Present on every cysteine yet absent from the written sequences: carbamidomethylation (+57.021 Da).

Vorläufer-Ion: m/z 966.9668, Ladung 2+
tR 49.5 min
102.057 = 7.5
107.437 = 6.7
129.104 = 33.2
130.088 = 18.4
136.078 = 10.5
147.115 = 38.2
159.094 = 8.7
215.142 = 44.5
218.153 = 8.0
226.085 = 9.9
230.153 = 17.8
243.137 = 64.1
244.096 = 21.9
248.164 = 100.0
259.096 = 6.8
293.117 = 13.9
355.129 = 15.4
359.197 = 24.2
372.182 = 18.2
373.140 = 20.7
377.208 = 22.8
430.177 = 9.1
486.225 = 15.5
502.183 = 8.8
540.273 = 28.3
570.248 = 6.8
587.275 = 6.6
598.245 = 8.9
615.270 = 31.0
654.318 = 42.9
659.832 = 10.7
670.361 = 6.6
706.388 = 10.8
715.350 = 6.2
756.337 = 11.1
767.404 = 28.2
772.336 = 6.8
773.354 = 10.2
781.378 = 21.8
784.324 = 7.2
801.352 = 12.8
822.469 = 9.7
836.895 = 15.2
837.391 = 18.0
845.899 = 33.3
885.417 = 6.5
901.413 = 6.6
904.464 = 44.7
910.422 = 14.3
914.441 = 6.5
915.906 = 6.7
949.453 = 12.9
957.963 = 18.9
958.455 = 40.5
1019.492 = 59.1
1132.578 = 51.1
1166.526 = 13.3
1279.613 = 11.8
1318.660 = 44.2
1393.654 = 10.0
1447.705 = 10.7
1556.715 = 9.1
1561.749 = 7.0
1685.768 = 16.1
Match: LEENEWLDHLNYETK (prob. 0.99)
Modified residues: none
Chemical formula: C86H125N21O30
Calculated monoisotopic mass: 1931.8901 Da
Precursor error: +15.0 ppm
Bonds covered: 14 of 14
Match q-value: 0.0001
Source protein: Dihydroxyacetone kinase subunit DhaK (dhaK, A0AAW9KC19)
Residues: 311-325
Taxon: Carnobacterium maltaromaticum
Residues whose order the peaks leave open: none
Marked peaks:
- 102.057: imm E
- 129.104: y1-H2O
- 130.088: y1-NH3
- 136.078: imm Y
- 147.115: y1
- 159.094: imm W
- 215.142: a2
- 226.085: internal EN-H2O
- 230.153: y2-H2O
- 243.137: b2
- 244.096: internal EN
- 248.164: y2
- 259.096: internal EE
- 293.117: internal YE
- 355.129: internal EEN-H2O
- 359.197: y3-H2O
- 372.182: b3
- 373.140: internal EEN
- 377.208: y3
- 430.177: internal NEW
- 486.225: b4
- 502.183: internal EENE
- 540.273: y4
- 587.275: a5
- 598.245: b5-NH3
- 615.270: b5
- 654.318: y5
- 659.832: y10(2+)
- 715.350: y11-H2O(2+)
- 767.404: y6
- 773.354: a6
- 781.378: y12(2+)
- 784.324: b6-NH3
- 801.352: b6
- 836.895: y13-H2O(2+)
- 837.391: y13-NH3(2+)
- 845.899: y13(2+)
- 901.413: y14-H2O(2+)
- 904.464: y7
- 910.422: y14(2+)
- 914.441: b7
- 957.963: parent-H2O(2+)
- 958.455: parent-NH3(2+)
- 1019.492: y8
- 1132.578: y9
- 1166.526: b9
- 1279.613: b10
- 1318.660: y10
- 1393.654: b11
- 1447.705: y11
- 1556.715: b12
- 1561.749: y12
- 1685.768: b13

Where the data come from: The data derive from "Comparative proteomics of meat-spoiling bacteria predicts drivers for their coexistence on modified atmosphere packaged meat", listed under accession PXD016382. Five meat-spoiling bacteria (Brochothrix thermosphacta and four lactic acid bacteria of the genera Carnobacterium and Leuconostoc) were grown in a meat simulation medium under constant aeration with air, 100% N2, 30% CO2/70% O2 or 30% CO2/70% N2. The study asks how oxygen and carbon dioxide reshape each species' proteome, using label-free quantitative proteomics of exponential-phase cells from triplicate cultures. The sample: material: bacterial cells; medium: meat simulation medium; time: exponential growth phase. The digestion used trypsin. Mass spectrometer: Q Exactive HF-X. Fragmentation method: HCD.